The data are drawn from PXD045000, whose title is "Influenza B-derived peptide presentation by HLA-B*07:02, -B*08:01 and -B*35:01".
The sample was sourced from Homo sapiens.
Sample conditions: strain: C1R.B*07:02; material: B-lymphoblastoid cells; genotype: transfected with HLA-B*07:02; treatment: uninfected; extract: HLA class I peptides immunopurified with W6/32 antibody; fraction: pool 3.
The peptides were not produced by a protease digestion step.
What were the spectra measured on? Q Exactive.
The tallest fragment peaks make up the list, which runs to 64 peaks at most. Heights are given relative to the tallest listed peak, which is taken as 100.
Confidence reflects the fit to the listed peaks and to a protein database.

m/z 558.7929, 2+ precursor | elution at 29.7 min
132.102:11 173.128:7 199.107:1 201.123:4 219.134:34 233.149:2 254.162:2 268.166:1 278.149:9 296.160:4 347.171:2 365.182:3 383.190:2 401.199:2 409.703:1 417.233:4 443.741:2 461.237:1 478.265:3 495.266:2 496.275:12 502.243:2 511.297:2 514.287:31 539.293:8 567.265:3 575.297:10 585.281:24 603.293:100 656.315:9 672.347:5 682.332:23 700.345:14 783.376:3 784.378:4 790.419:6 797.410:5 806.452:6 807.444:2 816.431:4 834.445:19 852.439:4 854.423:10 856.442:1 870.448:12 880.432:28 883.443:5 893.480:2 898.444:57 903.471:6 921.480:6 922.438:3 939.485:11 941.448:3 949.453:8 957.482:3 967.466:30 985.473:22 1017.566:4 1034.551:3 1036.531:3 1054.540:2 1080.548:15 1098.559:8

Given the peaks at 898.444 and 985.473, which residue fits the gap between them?
For a gap of 87.029, the match is serine (S), with residue mass 87.032.

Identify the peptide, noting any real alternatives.
RPM(ox)TTPPTSL (90%)

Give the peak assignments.
  603.293 b5
  898.444 b8
  219.134 y2
  514.287 y5
  967.466 b9-H2O
  880.432 b8-H2O
  585.281 b5-H2O
  682.332 b6-H2O
  985.473 b9
  834.445 b8-CH4SO
  700.345 b6
  496.275 y5-H2O
  870.448 a8
  132.102 y1
  575.297 a5
  278.149 internal TPP-H2O
  539.293 b5-CH4SO
  921.480 b9-CH4SO
  672.347 a6
  201.123 y2-H2O
  417.233 y4
  296.160 internal TPP
  957.482 a9
  502.243 b4
  383.190 b3-H2O
  254.162 b2
  401.199 b3
  199.107 internal TP